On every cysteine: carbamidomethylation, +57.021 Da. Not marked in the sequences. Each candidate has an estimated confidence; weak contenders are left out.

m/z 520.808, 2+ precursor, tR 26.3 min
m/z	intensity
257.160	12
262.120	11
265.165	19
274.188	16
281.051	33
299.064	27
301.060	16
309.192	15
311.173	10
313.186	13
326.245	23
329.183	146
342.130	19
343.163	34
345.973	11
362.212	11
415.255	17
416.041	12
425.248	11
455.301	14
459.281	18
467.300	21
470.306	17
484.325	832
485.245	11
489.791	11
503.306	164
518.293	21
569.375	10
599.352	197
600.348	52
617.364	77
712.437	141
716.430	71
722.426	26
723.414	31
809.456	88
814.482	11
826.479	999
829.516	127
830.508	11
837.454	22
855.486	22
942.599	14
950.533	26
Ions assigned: 274.188 is y2 | 484.325 is y4 | 599.352 is y5 | 712.437 is y6 | 826.479 is y7 | 329.183 is b3 | 257.160 is y2-NH3 | 467.300 is y4-NH3 | 809.456 is y7-NH3 | 311.173 is b3-H2O | 343.163 is internal NLD
Candidate peptides:
1. TINLDPIVR | secure
Modified residues: none | Calculated monoisotopic mass: 1039.6026 Da | Share of listed intensity explained: 72% | Bond coverage: 5 of 8 | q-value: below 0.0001 | From protein: Ribosomal protein L32p (MXAN_4774, Q1D337) | Position in protein: 138-146 | Neutral mass: 1039.601 Da | Stretches of unproven order: T1-I2, P6-I7, V8-R9
Another precursor seems to contribute: VLLVVNVASK (2+, m/z 521.34): 326.245 is b3 | 518.293 is y5 | 617.364 is y6 | 716.430 is y7 | 829.516 is y8 | 942.599 is y9

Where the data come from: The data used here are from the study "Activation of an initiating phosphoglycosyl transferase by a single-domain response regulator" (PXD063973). The analysed material came from Myxococcus xanthus DK 1622. The sample: strain: DK1622 background; material: cells. The sample was digested using trypsin. The instrument in this experiment was Orbitrap Exploris 480; ions were fragmented by HCD.